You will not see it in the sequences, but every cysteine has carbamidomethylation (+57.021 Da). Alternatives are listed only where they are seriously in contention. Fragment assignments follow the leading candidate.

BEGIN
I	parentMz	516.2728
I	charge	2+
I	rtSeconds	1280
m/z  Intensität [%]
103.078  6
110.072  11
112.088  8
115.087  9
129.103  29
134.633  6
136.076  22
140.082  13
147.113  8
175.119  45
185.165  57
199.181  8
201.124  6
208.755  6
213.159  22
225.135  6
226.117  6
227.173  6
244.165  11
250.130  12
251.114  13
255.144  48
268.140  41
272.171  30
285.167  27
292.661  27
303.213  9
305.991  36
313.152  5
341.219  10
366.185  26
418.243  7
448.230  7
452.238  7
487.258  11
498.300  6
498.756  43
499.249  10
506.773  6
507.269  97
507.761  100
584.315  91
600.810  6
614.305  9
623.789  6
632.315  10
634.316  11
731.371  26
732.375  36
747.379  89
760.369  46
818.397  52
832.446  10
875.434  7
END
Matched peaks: y(1) +R = 175.119; y(2) +P = 272.171; y(4) +SQ = 487.258; y(5) +P = 584.315; y(5)++ = 292.661; y(6) +Y = 747.379; b(2) +QR = 285.167; b(3) +Y = 448.230; b(5) +PS = 632.315; b(6) +Q = 760.369; y(2)-NH3 = 255.144; b(2)-NH3 = 268.140; b(5)-H2O = 614.305; a(6) = 732.375; prec-H2O++ = 507.269; prec-NH3++ = 507.761; QP internal = 226.117; PSQ internal = 313.152; immonium R-NH3 = 112.088; immonium Y = 136.076
Potential peptides:
  QRYPSQPR - very high, 99%
Elemental formula: C44H70N16O13; Intensity explained: 60%; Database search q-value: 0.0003; Protein's organism: Homo sapiens; Precursor neutral mass: 1030.531 Da; Stretches of unproven order: Q1-R2

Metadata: Sample from Homo sapiens. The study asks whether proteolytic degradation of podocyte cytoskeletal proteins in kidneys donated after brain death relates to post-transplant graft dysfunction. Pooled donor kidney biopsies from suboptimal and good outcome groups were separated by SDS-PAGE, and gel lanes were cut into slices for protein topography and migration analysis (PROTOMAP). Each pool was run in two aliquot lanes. Sample details: run type: fraction series; material: kidney cortex biopsy, pooled; fraction: gel slice 09. Digestion protease: trypsin. Analysis was carried out on Q Exactive HF.